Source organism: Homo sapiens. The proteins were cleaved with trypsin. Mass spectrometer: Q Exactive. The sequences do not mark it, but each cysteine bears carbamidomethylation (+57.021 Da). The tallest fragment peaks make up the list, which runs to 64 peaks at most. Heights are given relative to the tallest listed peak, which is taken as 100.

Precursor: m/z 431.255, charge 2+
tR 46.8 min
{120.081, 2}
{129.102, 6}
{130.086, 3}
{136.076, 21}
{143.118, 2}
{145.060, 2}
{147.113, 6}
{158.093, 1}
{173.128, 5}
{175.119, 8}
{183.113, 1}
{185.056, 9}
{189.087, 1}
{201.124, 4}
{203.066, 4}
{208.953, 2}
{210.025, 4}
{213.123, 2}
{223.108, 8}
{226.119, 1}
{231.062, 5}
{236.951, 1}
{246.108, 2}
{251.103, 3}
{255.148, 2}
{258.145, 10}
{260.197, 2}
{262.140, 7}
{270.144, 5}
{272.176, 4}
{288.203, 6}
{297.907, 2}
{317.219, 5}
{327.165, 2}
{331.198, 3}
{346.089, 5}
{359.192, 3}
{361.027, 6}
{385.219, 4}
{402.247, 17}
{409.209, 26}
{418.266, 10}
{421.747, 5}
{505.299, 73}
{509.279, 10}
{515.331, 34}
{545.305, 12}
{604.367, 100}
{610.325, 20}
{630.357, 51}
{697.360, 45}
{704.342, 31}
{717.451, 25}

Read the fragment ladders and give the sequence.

The 2+ precursor at m/z 431.255 corresponds to a neutral mass of 860.495 Da.

y ions in order from the C-terminus, measured from water plus a proton (19.018):
y1 147.113: +128.095 = K
y2 260.197: +113.084 = L/I
y3 317.219: +57.022 = G
y4 418.266: +101.047 = T
y5 505.299: +87.033 = S
y6 604.367: +99.068 = V
y7 717.451: +113.084 = L/I
What is left from the last y ion to MH+: 144.05 = possibly G + S (order not shown)

b ions: N-terminus first, starting mass one proton (1.007):
b2 145.060: +144.053 = possibly G + S (order not shown)
b3 258.145: +113.085 = L/I

From these steps alone: {144.053}LVSTGLK. Each L may be isoleucine.

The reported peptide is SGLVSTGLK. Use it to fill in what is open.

- SG: calculated 144.053, observed 144.053
Total: 860.497 Da calculated, 860.495 Da from the precursor.

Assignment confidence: confident, 99%
Fragment ions: [(129.102, "y1-H2O+"), (130.086, "y1-NH3+"), (145.060, "b2+"), (147.113, "y1+"), (201.124, "y4-NH3++"), (246.108, "internal STG"), (258.145, "b3+"), (260.197, "y2+"), (317.219, "y3+"), (359.192, "internal STGL"), (418.266, "y4+"), (505.299, "y5+"), (604.367, "y6+"), (717.451, "y7+")]